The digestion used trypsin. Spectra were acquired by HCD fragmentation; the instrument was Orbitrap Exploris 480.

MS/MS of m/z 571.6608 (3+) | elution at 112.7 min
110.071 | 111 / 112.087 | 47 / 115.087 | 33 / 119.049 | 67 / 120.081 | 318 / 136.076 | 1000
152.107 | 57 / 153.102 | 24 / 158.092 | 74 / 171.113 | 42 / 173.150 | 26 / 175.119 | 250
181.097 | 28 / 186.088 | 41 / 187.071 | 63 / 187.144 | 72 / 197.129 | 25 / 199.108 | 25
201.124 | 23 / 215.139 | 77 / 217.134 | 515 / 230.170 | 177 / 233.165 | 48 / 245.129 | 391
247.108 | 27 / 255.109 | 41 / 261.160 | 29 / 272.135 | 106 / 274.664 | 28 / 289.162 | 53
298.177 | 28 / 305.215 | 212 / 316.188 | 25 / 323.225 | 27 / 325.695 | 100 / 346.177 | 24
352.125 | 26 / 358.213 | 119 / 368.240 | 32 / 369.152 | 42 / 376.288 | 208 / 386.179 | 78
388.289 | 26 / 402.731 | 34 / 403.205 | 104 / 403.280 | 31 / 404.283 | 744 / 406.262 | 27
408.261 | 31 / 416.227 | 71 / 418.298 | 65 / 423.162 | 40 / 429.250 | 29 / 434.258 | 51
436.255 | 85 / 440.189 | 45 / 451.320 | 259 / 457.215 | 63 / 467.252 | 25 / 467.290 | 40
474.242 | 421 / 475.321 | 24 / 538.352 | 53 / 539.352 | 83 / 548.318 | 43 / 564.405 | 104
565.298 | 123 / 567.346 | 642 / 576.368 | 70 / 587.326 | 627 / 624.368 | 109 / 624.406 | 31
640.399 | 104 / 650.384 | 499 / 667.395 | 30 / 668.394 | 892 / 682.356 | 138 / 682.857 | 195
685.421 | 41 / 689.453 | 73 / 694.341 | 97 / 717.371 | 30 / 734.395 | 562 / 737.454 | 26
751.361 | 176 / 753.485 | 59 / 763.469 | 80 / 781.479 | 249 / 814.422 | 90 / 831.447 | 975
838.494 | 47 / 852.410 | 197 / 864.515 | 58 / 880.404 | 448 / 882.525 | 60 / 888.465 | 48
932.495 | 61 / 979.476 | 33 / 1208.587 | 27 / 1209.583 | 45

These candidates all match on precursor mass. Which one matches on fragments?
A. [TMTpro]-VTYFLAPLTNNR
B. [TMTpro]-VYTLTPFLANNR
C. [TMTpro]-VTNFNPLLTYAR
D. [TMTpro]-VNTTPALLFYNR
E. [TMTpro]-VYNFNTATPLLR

[TMTpro]-VYTLTPFLANNR, candidate B.

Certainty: 99%
Assignments:
immonium R-NH3	112.087
immonium F	120.081
immonium Y	136.076
y1-NH3	158.092
int TP-CO	171.113
y1	175.119
int TP-H2O	181.097
int AN	186.088
int TL-CO	187.144
int TL-H2O	197.129
int TP	199.108
int TL	215.139
int PF-CO	217.134
int FL-CO	233.165
int PF	245.129
int FL	261.160
y2-NH3	272.135
y2	289.162
int TLT-H2O	298.177
tag ion	305.215
int TLT	316.188
int TPF	346.177
int PFL	358.213
a1	376.288
y3-NH3	386.179
y3	403.205
b1	404.283
y7²⁺	416.227
int PFLA	429.250
y4-NH3	457.215
y4	474.242
a2	539.352
b2	567.346
y5	587.326
a3	640.399
b3-H2O	650.384
b3	668.394
y6-NH3	717.371
y6	734.395
a4	753.485
b4-H2O	763.469
b4	781.479
y7-NH3	814.422
y7	831.447
b5-H2O	864.515
b5	882.525
y8	932.495